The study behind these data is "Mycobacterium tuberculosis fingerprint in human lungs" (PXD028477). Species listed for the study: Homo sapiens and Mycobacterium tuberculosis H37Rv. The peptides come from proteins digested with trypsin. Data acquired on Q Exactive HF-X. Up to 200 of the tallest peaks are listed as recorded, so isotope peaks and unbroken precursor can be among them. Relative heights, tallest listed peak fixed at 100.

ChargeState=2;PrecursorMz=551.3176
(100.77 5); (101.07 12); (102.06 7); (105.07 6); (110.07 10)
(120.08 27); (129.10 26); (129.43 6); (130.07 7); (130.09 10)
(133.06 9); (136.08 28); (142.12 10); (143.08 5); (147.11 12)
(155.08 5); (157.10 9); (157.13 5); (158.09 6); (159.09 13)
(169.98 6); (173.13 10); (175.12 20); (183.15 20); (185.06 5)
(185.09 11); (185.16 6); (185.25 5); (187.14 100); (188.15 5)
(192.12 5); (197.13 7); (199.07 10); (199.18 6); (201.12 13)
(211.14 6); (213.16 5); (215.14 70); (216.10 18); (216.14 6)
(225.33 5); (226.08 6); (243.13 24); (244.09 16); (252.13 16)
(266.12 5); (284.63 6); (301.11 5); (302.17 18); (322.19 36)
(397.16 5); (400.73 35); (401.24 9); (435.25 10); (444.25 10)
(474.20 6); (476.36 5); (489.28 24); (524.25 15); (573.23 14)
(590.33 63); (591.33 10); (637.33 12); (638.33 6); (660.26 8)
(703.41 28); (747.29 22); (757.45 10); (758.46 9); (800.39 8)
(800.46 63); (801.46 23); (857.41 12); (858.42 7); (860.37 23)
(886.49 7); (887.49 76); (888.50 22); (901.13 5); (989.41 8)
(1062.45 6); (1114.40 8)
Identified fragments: 175.12 -> y1+ | 489.28 -> y5+ | 590.33 -> y6+ | 703.41 -> y7+ | 800.46 -> y8+ | 400.73 -> y8++ | 887.49 -> y9+ | 444.25 -> y9++ | 215.14 -> b2+ | 302.17 -> b3+ | 158.09 -> y1-NH3+ | 435.25 -> y9-H2O++ | 197.13 -> b2-H2O+ | 187.14 -> a2+ | 157.10 -> int SP-CO | 173.13 -> int LS-CO | 183.15 -> int PI-CO | 185.09 -> int SP | 201.12 -> int LS | 211.14 -> int PI | 401.24 -> int ITSV | 188.15 -> a2+ M+1 | 216.14 -> b2+ M+1 | 591.33 -> y6+ M+1 | 801.46 -> y8+ M+1 | 888.50 -> y9+ M+1
Sequence: TLSPITSVAGR
Reliability: 99%
Modified residues: none | Matched intensity: 54% | Bond coverage: 6 of 10 | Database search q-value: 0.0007 | Protein: Molybdopterin molybdenumtransferase 1 (moeA1, P9WJQ7) | Protein positions: 349-359 | Species: Mycobacterium tuberculosis | Observed mass: 1100.621 Da
Likely also present: NEGYISDFR/2 at m/z 550.75, with 244.09 -> b2+ | 301.11 -> b3+ | 322.19 -> y2+ | 524.25 -> y4+ | 637.33 -> y5+ | 800.39 -> y6+ | 857.41 -> y7+